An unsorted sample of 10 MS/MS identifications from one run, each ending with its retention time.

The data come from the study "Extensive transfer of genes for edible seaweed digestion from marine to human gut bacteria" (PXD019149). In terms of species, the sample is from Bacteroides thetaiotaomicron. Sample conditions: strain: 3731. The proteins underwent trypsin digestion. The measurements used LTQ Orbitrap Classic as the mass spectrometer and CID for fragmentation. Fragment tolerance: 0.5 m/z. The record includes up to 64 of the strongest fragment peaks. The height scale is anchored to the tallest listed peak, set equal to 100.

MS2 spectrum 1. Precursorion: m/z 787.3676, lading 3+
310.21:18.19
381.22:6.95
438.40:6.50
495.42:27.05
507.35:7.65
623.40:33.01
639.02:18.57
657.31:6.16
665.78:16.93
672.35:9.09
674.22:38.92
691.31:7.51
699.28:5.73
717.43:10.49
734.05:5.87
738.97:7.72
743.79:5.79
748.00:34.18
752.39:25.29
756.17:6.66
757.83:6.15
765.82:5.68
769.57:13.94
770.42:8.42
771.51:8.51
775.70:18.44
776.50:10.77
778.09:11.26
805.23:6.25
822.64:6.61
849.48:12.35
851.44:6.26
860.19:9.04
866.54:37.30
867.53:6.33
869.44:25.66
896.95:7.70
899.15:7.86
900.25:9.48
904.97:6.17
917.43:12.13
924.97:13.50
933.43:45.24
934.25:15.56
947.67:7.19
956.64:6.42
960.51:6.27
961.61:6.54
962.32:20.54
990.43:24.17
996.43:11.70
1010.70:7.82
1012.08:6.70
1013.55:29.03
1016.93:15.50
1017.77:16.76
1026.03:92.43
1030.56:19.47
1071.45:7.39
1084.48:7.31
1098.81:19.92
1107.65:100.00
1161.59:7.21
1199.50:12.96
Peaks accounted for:
  310.21 y2
  381.22 y3
  438.40 y4
  495.42 y5
  623.40 y6
  639.02 b12++
  674.22 b13++
  717.43 b7
  738.97 b14-H2O++
  748.00 b14++
  752.39 y7
  771.51 b8-NH3
  778.09 y14-H2O++
  822.64 y15++
  866.54 y8
  867.53 y8 isotope
  869.44 b16++
  917.43 b9
  933.43 b17++
  962.32 b18++
  990.43 b19++
  996.43 y9-NH3
  1013.55 y9
  1026.03 b20++
  1030.56 b10
  1084.48 y10
  1107.65 b21++
  1161.59 b11
  1199.50 y11
Likeliest peptide: SMADKLAAEIMDAFNEQGGAYK (99%)
Recorded at 77.1 min

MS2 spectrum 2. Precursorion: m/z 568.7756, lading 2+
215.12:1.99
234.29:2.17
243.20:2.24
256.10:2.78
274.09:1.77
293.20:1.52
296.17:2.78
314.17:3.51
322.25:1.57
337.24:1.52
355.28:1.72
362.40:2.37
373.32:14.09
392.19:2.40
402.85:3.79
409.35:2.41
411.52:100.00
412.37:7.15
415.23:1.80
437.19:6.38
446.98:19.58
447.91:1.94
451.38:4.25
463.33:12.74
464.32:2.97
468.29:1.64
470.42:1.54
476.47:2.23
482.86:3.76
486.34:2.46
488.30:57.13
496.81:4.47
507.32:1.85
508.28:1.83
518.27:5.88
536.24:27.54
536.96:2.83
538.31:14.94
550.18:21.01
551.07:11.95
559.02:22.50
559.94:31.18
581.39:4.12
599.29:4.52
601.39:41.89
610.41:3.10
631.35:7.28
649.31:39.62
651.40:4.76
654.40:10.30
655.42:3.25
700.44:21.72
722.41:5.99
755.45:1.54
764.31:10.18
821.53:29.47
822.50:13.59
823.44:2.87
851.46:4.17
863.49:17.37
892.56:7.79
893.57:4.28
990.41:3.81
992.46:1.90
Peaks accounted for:
  256.10 b3-H2O
  373.32 y3
  409.35 a4
  437.19 b4
  488.30 y4
  496.81 y8++
  518.27 b5-H2O
  536.24 b5
  559.94 p-H2O++
  601.39 y5
  631.35 b6-H2O
  649.31 b6
  700.44 y6
  764.31 b7
  863.49 y7
  990.41 b9
Likeliest peptide: GSEYVIDPEK (99%)
Recorded at 37.0 min

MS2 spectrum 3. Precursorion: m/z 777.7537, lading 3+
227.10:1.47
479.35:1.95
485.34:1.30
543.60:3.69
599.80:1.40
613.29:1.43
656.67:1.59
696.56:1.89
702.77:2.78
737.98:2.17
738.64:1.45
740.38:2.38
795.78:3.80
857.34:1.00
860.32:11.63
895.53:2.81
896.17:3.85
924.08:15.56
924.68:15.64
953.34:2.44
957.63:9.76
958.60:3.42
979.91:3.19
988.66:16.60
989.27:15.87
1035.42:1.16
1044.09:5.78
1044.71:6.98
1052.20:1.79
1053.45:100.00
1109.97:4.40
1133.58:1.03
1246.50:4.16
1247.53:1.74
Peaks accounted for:
  227.10 b2
  543.60 y9++
  737.98 y12++
  795.78 y13++
  857.34 b8
  860.32 y7
  895.53 y15++
  924.08 y16++
  957.63 y8
  958.60 y8 isotope
  988.66 y17++
  1044.09 y18-H2O++
  1053.45 y18++
  1109.97 y19++
  1246.50 b11
  1247.53 b11 isotope
Likeliest peptide: LLEEGAEDYILKPFNPLELK (99%)
Recorded at 75.6 min

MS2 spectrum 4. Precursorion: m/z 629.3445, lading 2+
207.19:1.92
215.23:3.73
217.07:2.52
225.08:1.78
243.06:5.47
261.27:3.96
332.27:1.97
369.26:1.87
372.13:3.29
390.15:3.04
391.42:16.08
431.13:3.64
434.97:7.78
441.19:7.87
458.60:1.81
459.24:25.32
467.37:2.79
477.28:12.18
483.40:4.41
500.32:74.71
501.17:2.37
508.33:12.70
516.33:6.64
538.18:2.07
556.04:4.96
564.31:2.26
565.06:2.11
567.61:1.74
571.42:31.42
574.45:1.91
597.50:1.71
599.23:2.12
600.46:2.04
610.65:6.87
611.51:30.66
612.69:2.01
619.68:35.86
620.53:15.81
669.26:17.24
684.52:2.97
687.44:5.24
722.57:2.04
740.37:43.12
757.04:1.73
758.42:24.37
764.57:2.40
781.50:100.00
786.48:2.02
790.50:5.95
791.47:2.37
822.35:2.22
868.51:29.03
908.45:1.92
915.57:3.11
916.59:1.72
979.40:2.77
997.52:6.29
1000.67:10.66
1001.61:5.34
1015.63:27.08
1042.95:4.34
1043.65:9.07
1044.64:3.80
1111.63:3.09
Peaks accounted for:
  215.23 a2
  261.27 y2
  332.27 y3
  372.13 b3-H2O
  390.15 b3
  391.42 y8++
  434.97 y9++
  459.24 b4-H2O
  477.28 b4
  500.32 y5
  501.17 y5 isotope
  508.33 y10++
  571.42 y6
  669.26 b6-H2O
  684.52 y7
  687.44 b6
  740.37 b7-H2O
  758.42 b7
  781.50 y8
  868.51 y9
  1015.63 y10
Likeliest peptide: EIFSPLAPAANK (99%)
Recorded at 52.9 min

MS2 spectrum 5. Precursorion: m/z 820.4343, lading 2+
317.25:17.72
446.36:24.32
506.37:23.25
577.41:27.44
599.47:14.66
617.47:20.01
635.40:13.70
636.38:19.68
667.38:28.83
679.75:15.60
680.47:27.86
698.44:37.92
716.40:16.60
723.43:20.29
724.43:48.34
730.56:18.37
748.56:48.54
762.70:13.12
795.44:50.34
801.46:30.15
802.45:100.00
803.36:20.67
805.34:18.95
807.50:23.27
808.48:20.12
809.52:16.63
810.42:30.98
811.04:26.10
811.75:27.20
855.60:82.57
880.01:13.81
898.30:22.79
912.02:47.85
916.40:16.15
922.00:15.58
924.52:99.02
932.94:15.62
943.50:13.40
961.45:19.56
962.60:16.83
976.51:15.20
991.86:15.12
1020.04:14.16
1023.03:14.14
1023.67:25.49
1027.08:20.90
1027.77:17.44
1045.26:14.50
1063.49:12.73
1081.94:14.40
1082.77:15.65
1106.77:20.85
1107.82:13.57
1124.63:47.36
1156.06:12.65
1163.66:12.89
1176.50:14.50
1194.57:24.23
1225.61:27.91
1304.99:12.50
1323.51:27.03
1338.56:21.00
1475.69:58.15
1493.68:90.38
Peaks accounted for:
  317.25 y3
  446.36 y4
  577.41 y5
  599.47 b6-H2O
  617.47 b6
  698.44 b7-H2O
  716.40 b7
  724.43 y6
  795.44 y7
  811.75 p-H2O++
  916.40 b9
  924.52 y8
  1023.67 y9
  1063.49 b10
  1124.63 y10
  1194.57 b11
  1225.61 y11
  1338.56 y12
  1475.69 b14-H2O
  1493.68 b14
Likeliest peptide: TTVLTTVEAFMEAVK (99%)
Recorded at 77.0 min

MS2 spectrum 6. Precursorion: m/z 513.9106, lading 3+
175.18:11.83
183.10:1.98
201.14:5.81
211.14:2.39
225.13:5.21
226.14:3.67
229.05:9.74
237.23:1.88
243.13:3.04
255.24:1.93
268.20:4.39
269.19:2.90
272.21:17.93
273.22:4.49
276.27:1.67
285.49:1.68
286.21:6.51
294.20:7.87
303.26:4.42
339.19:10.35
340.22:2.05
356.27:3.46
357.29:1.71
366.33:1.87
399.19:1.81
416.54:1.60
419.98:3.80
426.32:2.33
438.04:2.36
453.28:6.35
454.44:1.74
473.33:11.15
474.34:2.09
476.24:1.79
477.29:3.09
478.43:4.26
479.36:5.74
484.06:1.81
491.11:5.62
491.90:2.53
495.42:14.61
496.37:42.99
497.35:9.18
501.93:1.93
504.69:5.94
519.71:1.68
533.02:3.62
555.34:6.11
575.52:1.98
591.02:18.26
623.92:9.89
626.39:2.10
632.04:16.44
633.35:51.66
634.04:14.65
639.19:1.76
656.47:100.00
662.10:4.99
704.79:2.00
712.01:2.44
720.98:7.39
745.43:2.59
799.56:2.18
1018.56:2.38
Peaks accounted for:
  201.14 a2
  211.14 b2-H2O
  229.05 b2
  294.20 y2
  555.34 y10++
  591.02 y11++
  623.92 b12++
  656.47 y12++ or b7
  720.98 y13++
Likeliest peptide: VEMAAPGMTKDDFK (95%)
Recorded at 42.1 min

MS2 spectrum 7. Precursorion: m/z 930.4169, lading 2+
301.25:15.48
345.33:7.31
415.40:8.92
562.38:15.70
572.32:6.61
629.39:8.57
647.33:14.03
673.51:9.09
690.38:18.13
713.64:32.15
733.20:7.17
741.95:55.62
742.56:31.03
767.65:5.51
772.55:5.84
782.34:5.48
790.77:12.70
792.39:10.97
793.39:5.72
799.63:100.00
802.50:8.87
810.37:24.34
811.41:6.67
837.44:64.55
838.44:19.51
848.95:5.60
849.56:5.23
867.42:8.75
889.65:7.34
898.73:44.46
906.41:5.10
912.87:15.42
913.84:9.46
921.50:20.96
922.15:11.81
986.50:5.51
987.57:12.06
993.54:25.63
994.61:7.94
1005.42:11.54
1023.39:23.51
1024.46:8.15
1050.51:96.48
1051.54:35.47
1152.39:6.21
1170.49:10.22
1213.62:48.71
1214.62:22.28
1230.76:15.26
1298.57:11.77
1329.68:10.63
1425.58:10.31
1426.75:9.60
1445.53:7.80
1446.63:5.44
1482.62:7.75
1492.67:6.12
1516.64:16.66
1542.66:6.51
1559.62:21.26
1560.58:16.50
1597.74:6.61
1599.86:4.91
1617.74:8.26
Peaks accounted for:
  301.25 y3
  415.40 y4
  562.38 y5
  629.39 b6-H2O
  647.33 b6
  690.38 y6
  713.64 y13++
  741.95 y14++
  782.34 a7
  792.39 b7-H2O
  799.63 y15++
  810.37 b7
  811.41 b7 isotope
  837.44 y7
  838.44 y7 isotope
  848.95 y16++
  867.42 b8
  906.41 b9-H2O
  921.50 p-H2O++
  993.54 y9
  994.61 y9 isotope
  1005.42 b10-H2O
  1023.39 b10
  1024.46 b10 isotope
  1050.51 y10
  1051.54 y10 isotope
  1170.49 b11
  1213.62 y11
  1214.62 y11 isotope
  1298.57 b12
  1425.58 y13
  1426.75 y13 isotope
  1445.53 b13
  1446.63 b13 isotope
  1482.62 y14
  1542.66 b14-NH3
  1559.62 b14
  1560.58 b14 isotope
  1597.74 y15
Likeliest peptide: YVDGPDYGGVFQM(+15.99)NPGK (99%)
Recorded at 52.5 min

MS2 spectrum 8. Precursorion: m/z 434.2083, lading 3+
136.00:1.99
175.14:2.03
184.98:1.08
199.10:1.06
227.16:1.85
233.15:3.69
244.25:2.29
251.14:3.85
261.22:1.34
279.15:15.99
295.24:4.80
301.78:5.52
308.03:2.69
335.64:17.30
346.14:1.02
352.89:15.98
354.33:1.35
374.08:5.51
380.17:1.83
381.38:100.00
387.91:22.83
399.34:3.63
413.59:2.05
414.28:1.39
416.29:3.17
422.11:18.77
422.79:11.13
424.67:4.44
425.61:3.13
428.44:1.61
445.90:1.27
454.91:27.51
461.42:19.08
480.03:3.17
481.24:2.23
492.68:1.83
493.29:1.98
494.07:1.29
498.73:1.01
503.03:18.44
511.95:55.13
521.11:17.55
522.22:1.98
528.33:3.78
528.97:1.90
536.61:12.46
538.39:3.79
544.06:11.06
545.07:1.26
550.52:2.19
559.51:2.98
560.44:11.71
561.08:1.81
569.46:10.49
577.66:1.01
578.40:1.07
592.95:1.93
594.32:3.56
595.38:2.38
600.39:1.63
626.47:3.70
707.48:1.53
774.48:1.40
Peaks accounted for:
  175.14 y1
  244.25 y4++
  251.14 a2
  279.15 b2
  301.78 y5++
  387.91 y7++
  416.29 y3
  461.42 y8++
  503.03 y9-H2O++
  511.95 y9++
  560.44 y10-H2O++
  569.46 y10++
Likeliest peptide: YDTFGDDALKR (99%)
Recorded at 39.7 min

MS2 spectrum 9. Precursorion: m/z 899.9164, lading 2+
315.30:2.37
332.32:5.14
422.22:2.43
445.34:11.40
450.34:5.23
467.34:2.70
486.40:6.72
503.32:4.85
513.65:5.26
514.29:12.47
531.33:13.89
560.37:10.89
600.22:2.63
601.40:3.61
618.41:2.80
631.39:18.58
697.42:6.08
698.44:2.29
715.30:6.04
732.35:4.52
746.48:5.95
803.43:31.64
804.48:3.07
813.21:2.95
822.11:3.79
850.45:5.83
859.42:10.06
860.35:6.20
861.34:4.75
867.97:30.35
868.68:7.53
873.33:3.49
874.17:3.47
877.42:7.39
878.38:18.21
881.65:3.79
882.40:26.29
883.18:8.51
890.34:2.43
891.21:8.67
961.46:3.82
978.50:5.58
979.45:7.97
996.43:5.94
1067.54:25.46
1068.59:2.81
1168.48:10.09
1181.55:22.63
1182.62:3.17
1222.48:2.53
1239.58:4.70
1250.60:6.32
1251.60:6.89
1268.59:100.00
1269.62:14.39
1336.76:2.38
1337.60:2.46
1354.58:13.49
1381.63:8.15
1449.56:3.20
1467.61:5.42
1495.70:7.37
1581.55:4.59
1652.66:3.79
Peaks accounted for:
  332.32 y3
  445.34 y4
  503.32 a5
  514.29 b5-NH3
  531.33 b5
  560.37 y5
  600.22 b6-H2O
  601.40 b6-NH3
  618.41 b6
  631.39 y6
  715.30 b7-NH3
  732.35 b7
  746.48 y7
  803.43 y8
  804.48 y8 isotope
  822.11 y15++
  850.45 y16++
  877.42 b8-H2O
  878.38 b8-NH3
  891.21 p-H2O++
  978.50 b9-H2O
  979.45 b9-NH3
  996.43 b9
  1067.54 y10
  1068.59 y10 isotope
  1168.48 b11
  1181.55 y11
  1182.62 y11 isotope
  1222.48 b12-NH3
  1239.58 b12
  1250.60 y12-H2O
  1251.60 y12-NH3
  1268.59 y12
  1269.62 y12 isotope
  1337.60 b13-NH3
  1354.58 b13
  1381.63 y13
  1467.61 b14
  1495.70 y14
  1652.66 b16
Likeliest peptide: VGM(+15.99)NISNYTGDADLNAK (99%)
Recorded at 43.6 min

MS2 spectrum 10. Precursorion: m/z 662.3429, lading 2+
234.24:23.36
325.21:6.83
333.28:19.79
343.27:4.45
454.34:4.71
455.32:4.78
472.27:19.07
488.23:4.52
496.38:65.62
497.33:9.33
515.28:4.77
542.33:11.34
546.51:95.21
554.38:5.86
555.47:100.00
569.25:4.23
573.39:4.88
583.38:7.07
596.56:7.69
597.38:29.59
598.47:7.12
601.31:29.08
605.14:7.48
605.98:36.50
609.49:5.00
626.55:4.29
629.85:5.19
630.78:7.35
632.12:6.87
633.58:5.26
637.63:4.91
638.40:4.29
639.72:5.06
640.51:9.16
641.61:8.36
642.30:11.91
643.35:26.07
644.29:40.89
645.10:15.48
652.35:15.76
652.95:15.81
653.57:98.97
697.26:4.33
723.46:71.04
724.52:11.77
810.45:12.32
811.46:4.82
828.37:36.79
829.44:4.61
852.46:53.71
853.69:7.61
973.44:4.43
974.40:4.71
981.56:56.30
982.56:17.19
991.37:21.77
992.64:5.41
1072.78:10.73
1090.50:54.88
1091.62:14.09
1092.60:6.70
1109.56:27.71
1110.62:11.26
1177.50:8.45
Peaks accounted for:
  234.24 y2
  325.21 b3-H2O
  333.28 y3
  343.27 b3
  454.34 b4-H2O
  455.32 b4-NH3
  472.27 b4
  496.38 y4
  497.33 y4 isotope
  555.47 y10++
  573.39 a5
  583.38 b5-H2O
  601.31 b5
  605.98 y11++
  609.49 y5
  653.57 p-H2O++
  697.26 b7-H2O
  723.46 y7
  724.52 y7 isotope
  810.45 b8-H2O
  828.37 b8
  829.44 b8 isotope
  852.46 y8
  973.44 b9-H2O
  974.40 b9-NH3
  981.56 y9
  982.56 y9 isotope
  991.37 b9
  1090.50 b10
  1091.62 b10 isotope
  1109.56 y10
  1110.62 y10 isotope
  1177.50 b11
Likeliest peptide: ITQEEGGIYVSK (99%)
Recorded at 32.9 min